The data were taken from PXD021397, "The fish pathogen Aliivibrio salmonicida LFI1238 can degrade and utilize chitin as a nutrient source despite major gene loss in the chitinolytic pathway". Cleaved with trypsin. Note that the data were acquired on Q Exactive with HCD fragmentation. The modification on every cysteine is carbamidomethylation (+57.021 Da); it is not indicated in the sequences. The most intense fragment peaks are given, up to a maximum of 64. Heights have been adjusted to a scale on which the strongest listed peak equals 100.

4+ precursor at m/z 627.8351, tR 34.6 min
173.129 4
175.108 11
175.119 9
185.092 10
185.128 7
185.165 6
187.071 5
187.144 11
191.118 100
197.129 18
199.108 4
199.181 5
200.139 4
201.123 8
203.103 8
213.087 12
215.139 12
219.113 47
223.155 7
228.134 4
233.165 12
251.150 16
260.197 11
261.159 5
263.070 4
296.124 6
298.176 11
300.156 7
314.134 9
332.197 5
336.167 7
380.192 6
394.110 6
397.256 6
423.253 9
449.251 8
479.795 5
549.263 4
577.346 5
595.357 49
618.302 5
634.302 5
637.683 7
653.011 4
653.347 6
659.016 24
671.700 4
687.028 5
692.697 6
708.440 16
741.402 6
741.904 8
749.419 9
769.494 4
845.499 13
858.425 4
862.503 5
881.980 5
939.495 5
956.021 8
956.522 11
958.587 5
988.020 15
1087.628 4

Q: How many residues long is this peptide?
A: It has 22 residues.

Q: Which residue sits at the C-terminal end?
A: Lysine, written K.

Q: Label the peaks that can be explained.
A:
  175.108 int TT-CO
  185.092 int PD-CO
  187.144 int LT-CO
  191.118 a2
  197.129 int LT-H2O
  199.108 int TP
  200.139 int AK
  203.103 int TT
  213.087 int PD
  215.139 int LT
  219.113 b2
  223.155 int IH-CO
  233.165 int FL-CO
  251.150 int IH
  260.197 y2
  261.159 int FL
  263.070 int DM[Oxidation]
  296.124 int TPD-H2O
  300.156 int TTP
  314.134 int TPD
  332.197 b3
  336.167 int PTH
  380.192 int EIH
  397.256 y3
  423.253 y7++
  449.251 int HLPT
  479.795 y8++
  577.346 y5-H2O
  595.357 y5
  659.016 y17+++
  692.697 y18+++
  708.440 y6
  845.499 y7
  881.980 y15++
  939.495 y16++
  956.021 y17-CH4SO++
  956.522 y17-CH4SO++ iso1
  958.587 y8
  988.020 y17++
  1087.628 y9

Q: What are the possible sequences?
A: {"AFLTTPDTAKDM[Oxidation]LEIHLPTHLK": "99%"}

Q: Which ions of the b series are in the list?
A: b2 and b3.

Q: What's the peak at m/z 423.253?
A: At m/z 423.253 the ion is y7++, which denotes the last 7 residues (HLPTHLK), charge 2+.

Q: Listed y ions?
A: y2, y3, y5, y6, y7, y8, y9, y15, y16, y17 and y18.